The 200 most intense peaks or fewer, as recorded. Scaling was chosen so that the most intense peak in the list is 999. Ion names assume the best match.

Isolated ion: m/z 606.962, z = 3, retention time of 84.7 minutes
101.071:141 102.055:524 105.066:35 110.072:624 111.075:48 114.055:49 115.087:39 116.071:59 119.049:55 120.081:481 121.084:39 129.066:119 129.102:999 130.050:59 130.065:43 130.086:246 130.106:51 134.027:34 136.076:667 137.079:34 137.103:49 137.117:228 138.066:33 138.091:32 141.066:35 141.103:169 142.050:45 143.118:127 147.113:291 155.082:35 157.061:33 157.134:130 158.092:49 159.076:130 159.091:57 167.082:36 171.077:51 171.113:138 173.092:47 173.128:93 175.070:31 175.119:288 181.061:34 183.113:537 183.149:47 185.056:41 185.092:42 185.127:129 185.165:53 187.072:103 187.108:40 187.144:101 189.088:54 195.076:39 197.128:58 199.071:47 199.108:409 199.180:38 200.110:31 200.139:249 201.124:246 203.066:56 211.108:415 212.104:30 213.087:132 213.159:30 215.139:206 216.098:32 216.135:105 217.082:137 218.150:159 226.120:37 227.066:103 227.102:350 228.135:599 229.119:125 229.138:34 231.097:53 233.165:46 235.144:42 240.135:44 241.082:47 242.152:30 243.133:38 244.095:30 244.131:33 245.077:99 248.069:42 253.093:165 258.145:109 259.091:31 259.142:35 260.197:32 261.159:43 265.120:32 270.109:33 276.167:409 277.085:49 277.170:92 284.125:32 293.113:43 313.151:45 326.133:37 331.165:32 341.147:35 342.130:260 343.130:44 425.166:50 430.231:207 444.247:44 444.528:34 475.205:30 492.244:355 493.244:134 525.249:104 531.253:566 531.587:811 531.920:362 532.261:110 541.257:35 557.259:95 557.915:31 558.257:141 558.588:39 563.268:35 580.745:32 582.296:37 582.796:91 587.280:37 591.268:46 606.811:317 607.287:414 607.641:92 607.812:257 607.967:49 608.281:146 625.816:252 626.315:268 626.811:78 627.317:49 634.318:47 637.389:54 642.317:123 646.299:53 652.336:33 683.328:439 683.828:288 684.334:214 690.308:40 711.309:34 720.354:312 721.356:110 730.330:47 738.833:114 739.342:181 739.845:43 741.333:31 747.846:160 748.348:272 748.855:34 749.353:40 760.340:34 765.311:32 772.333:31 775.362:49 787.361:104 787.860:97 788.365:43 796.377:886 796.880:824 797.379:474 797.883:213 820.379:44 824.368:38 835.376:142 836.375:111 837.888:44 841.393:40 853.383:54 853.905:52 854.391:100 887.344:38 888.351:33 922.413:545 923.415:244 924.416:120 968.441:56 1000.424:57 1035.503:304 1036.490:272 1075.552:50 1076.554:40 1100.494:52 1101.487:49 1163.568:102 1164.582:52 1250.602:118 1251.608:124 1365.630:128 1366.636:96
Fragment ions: 175.119: y(1) | 276.167: y(2) | 492.244: y(4) | 720.354: y(6) | 835.376: y(7) | 922.413: y(8) | 1035.503: y(9) | 1163.568: y(10) | 582.296: y(10)^2 | 1250.602: y(11) | 625.816: y(11)^2 | 1365.630: y(12) | 683.328: y(12)^2 | 747.846: y(13)^2 | 796.377: y(14)^2 | 531.253: y(14)^3 | 853.383: y(15)^2 | 228.135: b(2) | 158.092: y(1)-17 | 259.142: y(2)-17 | 738.833: y(13)-18^2 | 739.342: y(13)-17^2 | 787.361: y(14)-18^2 | 211.108: b(2)-17 | 541.257: b(10)-18^2 | 200.139: a(2) | 341.147: internal-NPE | 342.130: internal-PEN[Deamidated] | 444.247: internal-N[Deamidated]SKL | 557.259: internal-PEN[Deamidated]SK | 102.055: immonium E | 229.138: b(2) isotope | 277.170: y(2) isotope | 493.244: y(4) isotope | 531.587: y(14)^3 isotope | 531.920: y(14)^3 2nd isotope | 626.315: y(11)^2 isotope | 626.811: y(11)^2 2nd isotope | 627.317: y(11)^2 3rd isotope | 683.828: y(12)^2 isotope | 684.334: y(12)^2 2nd isotope | 721.356: y(6) isotope | 739.845: y(13)-17^2 isotope | 748.348: y(13)^2 isotope | 748.855: y(13)^2 2nd isotope | 749.353: y(13)^2 3rd isotope | 787.860: y(14)-18^2 isotope | 788.365: y(14)-18^2 2nd isotope | 796.880: y(14)^2 isotope | 797.379: y(14)^2 2nd isotope | 797.883: y(14)^2 3rd isotope | 836.375: y(7) isotope | 923.415: y(8) isotope | 924.416: y(8) 2nd isotope | 1164.582: y(10) isotope | 1251.608: y(11) isotope | 1366.636: y(12) isotope
Peptide call: INPEN[Deamidated]SKLSDLDSETR
Reliability: 0.99
Monoisotopic mass: 1817.8643 Da | Intensity explained: 48% | Species: Homo sapiens | Neutral mass: 1817.864 Da | Order not fixed by the main ion series: L11-D12, S13-E14

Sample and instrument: The sample was sourced from Homo sapiens. Sample details: material: formalin-fixed paraffin-embedded tumor tissue; clinical group: diffuse large B-cell lymphoma; mixed: patient tumor and super-SILAC cell line standard; extract: tryptic peptides, strong anion exchange fractionation. Proteins were proteolysed with trypsin. These are HCD spectra.